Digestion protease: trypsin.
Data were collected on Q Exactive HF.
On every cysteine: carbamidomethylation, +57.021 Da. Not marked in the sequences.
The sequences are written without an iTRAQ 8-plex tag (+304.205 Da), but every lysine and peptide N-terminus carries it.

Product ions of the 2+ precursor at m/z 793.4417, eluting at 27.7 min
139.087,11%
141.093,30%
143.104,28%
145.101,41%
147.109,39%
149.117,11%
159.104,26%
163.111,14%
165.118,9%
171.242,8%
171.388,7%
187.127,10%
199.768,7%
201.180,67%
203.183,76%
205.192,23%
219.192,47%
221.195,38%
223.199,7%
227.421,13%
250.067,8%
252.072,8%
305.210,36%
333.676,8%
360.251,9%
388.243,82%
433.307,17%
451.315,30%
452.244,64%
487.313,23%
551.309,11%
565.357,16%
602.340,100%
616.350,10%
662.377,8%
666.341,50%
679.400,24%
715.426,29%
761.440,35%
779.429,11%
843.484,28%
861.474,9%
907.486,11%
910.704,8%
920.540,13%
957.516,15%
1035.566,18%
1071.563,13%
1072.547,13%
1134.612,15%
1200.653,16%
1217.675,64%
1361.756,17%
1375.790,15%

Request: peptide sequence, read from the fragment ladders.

The 2+ precursor ion, m/z 793.4417, has neutral mass 1584.869 Da.

y ladder from the C-terminus, baseline water + proton = 19.018:
y1 451.315: +432.297 = K(+304.21)
y2 565.357: +114.042 = N
y3 679.400: +114.043 = N
y5 920.540: +241.140 = tentatively L/I + Q, order unknown
y6 1035.566: +115.026 = D
Remainder from the last y ion to MH+: 550.31 = tentatively M(+15.99) + V, after taking off the terminal +304.21, order unknown

Reading the b ions from the N-terminus, with a proton (1.007) as the start:
b1 452.244: +451.237 = M(+15.99) with the terminal +304.21
b2 551.309: +99.065 = V
b3 666.341: +115.032 = D
b4 779.429: +113.088 = L/I
b5 907.486: +128.057 = Q
MH+ - H2O - last b ion: 660.38 = a stretch of undetermined residues

For the matched peptide, M(ox)VDLQNNK, the calculated mass is 1584.876 Da. The mass differences alone cannot distinguish L from I.

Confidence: very strong
Annotation: cleaved tag at 305.210, y1-H2O at 433.307, y1 at 451.315, b1 at 452.244, b2-CH4SO at 487.313, b2 at 551.309, y2 at 565.357, b3-CH4SO at 602.340, y3-NH3 at 662.377, b3 at 666.341, y3 at 679.400, b4-CH4SO at 715.426, precursor-CH4SO^2+ at 761.440, b4 at 779.429, b5-CH4SO at 843.484, b5 at 907.486, y5 at 920.540, y6 at 1035.566, b7-CH4SO at 1071.563